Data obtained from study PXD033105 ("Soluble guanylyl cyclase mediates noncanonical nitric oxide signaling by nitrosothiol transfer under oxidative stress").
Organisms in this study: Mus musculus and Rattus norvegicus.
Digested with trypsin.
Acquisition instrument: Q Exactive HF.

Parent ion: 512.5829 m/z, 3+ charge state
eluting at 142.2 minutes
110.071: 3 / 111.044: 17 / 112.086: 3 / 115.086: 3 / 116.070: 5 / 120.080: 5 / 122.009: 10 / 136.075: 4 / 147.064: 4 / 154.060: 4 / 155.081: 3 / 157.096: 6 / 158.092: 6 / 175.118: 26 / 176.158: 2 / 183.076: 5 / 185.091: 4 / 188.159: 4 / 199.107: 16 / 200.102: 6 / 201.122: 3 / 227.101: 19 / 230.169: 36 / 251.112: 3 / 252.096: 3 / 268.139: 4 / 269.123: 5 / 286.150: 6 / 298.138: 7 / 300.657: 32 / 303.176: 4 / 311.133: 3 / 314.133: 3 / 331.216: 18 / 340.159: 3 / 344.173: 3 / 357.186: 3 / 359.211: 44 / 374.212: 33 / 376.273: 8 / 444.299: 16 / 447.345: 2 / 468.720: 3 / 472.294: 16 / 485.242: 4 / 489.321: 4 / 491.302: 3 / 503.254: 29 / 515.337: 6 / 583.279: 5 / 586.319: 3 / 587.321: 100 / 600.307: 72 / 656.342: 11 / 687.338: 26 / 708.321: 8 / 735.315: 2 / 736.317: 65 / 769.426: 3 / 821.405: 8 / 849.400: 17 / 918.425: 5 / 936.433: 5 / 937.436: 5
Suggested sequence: [+229.1629]-EIDC[+45.9877]LSPEAQR [0.99]
PTMs: a TMT 6/10/11-plex tag on the N-terminus and methylthio (MMTS) blocking on C4
Monoisotopic mass: 1534.7323 Da
Share of listed intensity explained: 83%
Bond coverage: 10 of 10
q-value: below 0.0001
Measured neutral mass: 1534.727 Da
Order not shown by the fragments: none
Marked peaks: immonium R-NH3 112.086, int(SP-CO) 157.096, y1-NH3 158.092, y1 175.118, int(SP) 185.091, int(PE-CO) 199.107, int(AQ) 200.102, int(LS) 201.122, int(PE) 227.101, intact tag 230.169, y2-NH3 286.150, int(PEA) 298.138, y5^2+ 300.657, y2 303.176, int(SPE) 314.133, a1 331.216, y6^2+ 344.173, y3-NH3 357.186, b1 359.211, y3 374.212, a2 444.299, b2 472.294, y4-H2O 485.242, y4 503.254, y5-NH3 583.279, b3 587.321, y5 600.307, y6 687.338, a4 708.321, b4 736.317, a5 821.405, b5 849.400, b6-H2O 918.425, b6 936.433, b6 isotope 937.436